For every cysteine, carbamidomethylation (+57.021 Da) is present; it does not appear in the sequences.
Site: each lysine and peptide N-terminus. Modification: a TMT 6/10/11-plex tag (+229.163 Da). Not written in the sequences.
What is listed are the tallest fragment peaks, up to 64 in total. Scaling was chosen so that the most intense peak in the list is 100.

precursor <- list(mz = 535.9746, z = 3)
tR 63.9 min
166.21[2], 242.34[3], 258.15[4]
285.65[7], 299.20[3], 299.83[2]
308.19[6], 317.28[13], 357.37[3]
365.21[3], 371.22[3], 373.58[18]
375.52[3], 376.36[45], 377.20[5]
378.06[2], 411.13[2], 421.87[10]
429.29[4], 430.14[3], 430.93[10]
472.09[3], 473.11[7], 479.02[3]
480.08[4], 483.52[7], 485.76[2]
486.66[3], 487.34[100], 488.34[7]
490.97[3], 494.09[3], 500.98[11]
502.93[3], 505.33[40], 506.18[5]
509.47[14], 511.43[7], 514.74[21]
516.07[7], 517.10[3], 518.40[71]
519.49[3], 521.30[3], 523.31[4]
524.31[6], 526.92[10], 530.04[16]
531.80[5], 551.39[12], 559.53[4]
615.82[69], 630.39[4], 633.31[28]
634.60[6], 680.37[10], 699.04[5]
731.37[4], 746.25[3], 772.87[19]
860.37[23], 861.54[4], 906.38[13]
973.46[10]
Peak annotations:
mz,ion
376.36,y_1 +K
505.33,y_2 +E
633.31,y_3 +Q
317.28,y_3^2+
373.58,y_4^2+ +I
630.39,b_4
731.37,b_5 +T
860.37,b_6 +E
430.93,b_6^2+
973.46,b_7 +I
487.34,b_7^2+
551.39,b_8^2+ +Q
615.82,b_9^2+ +E
421.87,b_6-H2O^2+
377.20,y_1 M+1
506.18,y_2 M+1
861.54,b_6 M+1
Leading candidate: TEAVTEIQEK (prob. 0.99)
Modified residues: only the fixed ones
Formula: C64[13C]8H122N14[15N]2O24
Theoretical neutral mass: 1604.9027 Da
Precursor error: -0.5 ppm
Matched intensity: 54%
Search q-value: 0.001
Source protein: Nucleolar RNA helicase 2 (Ddx21, Q9JIK5)
Protein positions: 759-768
Taxon: Mus musculus
Observed mass: 1604.902 Da
Order not fixed by the main ion series: T1-V4

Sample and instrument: Organism: Mus musculus. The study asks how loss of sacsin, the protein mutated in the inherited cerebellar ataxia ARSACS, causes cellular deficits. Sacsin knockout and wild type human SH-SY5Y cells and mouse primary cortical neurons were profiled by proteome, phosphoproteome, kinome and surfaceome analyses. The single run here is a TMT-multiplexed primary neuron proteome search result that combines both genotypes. Protease: trypsin. Fragmented using CID. Fragment tolerance: 0.5 m/z.